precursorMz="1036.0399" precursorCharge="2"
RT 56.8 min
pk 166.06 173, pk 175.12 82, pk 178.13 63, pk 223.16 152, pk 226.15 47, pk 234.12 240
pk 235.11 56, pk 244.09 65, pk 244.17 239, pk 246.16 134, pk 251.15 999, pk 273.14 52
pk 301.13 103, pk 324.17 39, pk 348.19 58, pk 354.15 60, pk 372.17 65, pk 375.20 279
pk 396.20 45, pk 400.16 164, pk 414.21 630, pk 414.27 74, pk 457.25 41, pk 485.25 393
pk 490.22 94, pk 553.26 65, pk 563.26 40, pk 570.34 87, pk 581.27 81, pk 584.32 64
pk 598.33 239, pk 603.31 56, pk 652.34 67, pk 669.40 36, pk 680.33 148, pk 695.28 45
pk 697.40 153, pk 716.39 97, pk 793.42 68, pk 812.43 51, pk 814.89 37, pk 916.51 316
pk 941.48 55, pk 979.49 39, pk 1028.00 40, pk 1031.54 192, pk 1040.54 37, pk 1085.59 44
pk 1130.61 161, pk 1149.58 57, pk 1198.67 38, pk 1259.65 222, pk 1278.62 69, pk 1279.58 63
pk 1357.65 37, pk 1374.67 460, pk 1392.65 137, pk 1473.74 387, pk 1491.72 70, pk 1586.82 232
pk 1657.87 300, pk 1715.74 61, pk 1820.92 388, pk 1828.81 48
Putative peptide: LHYALVDEVDSILIDEAR
Conf.: 0.99
Mods: none | Intensity explained: 73% | Stretches of unproven order: S11-I12
Peak annotations: {"251.15": "b2", "414.21": "b3", "1374.67": "y12", "485.25": "b4", "1820.92": "y16", "1473.74": "y13", "916.51": "y8", "1657.87": "y15", "375.20": "y3", "598.33": "b5", "1586.82": "y14", "1259.65": "y11", "1031.54": "y9", "1130.61": "y10", "697.40": "b6", "223.16": "a2", "246.16": "y2", "301.13": "int(HY)", "716.39": "y6", "490.22": "y4", "570.34": "a5", "175.12": "y1", "372.17": "int(HYA)", "348.19": "int(YAL)", "603.31": "y5", "235.11": "int(YA)", "941.48": "b8", "273.14": "int(HY-CO)", "812.43": "b7", "396.20": "b3-H2O", "979.49": "y17 2+", "1040.54": "b9", "1357.65": "y12-NH3"}

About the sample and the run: The sample derives from Salmonella enterica subsp. enterica serovar Cerro. Experimental condition: strain: Cerro 87; material: cell lysate pull-down; medium: LB; treatment: PT-modified DNA probe B12 pull-down. The peptides result from digestion with trypsin. Instrument: Q Exactive.